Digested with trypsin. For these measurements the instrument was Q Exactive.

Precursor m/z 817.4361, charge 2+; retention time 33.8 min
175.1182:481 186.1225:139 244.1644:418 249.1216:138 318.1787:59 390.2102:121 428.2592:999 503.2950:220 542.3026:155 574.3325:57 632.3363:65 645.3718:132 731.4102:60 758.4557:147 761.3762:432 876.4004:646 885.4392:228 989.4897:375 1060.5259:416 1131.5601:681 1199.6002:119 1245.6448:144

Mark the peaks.
y2 (244.1644), y8 (761.3762), y9 (876.4004), y10 (989.4897), y11 (1060.5259), y12 (1131.5601), b2 (186.1225), b4 (390.2102), b5 (503.2950), b6 (574.3325), b7 (645.3718), b8 (758.4557), GFI internal (318.1787)

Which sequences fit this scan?
#1 GKGFIAALDQSGGSTPK [90%]

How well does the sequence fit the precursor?
Theory gives m/z 817.4308; the error is then +6.4 ppm.

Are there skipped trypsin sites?
Total missed: 1 (after K2).

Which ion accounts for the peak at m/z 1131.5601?
Ion y12 is the peak at m/z 1131.5601: the last 12 residues (AALDQSGGSTPK), charge 1+.